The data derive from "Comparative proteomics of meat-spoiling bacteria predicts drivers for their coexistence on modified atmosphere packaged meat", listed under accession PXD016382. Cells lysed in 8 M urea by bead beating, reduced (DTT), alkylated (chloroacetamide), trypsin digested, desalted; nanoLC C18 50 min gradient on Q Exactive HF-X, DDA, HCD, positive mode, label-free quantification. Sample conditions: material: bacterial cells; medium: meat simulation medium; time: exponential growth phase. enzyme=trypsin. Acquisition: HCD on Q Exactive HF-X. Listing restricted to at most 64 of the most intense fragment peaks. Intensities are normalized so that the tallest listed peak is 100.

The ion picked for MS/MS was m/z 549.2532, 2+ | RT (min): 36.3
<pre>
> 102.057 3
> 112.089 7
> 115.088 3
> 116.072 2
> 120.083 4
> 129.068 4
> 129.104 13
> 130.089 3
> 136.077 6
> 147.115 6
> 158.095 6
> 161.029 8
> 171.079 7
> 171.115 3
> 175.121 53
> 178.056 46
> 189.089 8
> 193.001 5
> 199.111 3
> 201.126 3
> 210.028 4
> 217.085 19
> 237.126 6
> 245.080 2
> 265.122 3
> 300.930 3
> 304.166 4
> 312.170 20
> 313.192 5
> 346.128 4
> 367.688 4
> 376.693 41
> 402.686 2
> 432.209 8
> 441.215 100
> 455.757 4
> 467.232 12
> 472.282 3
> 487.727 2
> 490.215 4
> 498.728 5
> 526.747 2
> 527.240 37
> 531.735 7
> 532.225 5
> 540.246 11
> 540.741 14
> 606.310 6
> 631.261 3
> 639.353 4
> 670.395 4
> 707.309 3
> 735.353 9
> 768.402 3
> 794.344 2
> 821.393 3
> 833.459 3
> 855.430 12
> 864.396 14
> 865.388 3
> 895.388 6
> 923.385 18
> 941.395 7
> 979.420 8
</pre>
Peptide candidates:
#1 TDEERYER - secure, 99%
Calculated mass: 1096.4785 Da; Error: +12.1 ppm; Intensity explained: 63%; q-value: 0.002; Neutral mass: 1096.492 Da; Specificity: one end was not made by the enzyme; Order taken from the database: none
Identified fragments:
<pre>
> 102.057 3 = imm. E
> 112.089 7 = imm. R-NH3
> 115.088 3 = ?
> 116.072 2 = ?
> 120.083 4 = ?
> 129.068 4 = ?
> 129.104 13 = ?
> 130.089 3 = ?
> 136.077 6 = imm. Y
> 147.115 6 = ?
> 158.095 6 = y1-NH3
> 161.029 8 = ?
> 171.079 7 = ?
> 171.115 3 = ?
> 175.121 53 = y1
> 178.056 46 = ?
> 189.089 8 = a2
> 193.001 5 = ?
> 199.111 3 = ?
> 201.126 3 = ?
> 210.028 4 = ?
> 217.085 19 = b2
> 237.126 6 = ?
> 245.080 2 = int(DE)
> 265.122 3 = ?
> 300.930 3 = ?
> 304.166 4 = y2
> 312.170 20 = y4^2
> 313.192 5 = ?
> 346.128 4 = b3
> 367.688 4 = y5-H2O^2
> 376.693 41 = y5^2
> 402.686 2 = ?
> 432.209 8 = y6-H2O^2
> 441.215 100 = y6^2
> 455.757 4 = ?
> 467.232 12 = y3
> 472.282 3 = ?
> 487.727 2 = ?
> 490.215 4 = y7-NH3^2
> 498.728 5 = y7^2
> 526.747 2 = ?
> 527.240 37 = ?
> 531.735 7 = ?
> 532.225 5 = ?
> 540.246 11 = parent-H2O^2
> 540.741 14 = parent-NH3^2
> 606.310 6 = y4-NH3
> 631.261 3 = ?
> 639.353 4 = ?
> 670.395 4 = ?
> 707.309 3 = ?
> 735.353 9 = y5-NH3
> 768.402 3 = ?
> 794.344 2 = b6
> 821.393 3 = ?
> 833.459 3 = ?
> 855.430 12 = ?
> 864.396 14 = y6-NH3
> 865.388 3 = ?
> 895.388 6 = a7
> 923.385 18 = b7
> 941.395 7 = ?
> 979.420 8 = y7-NH3
</pre>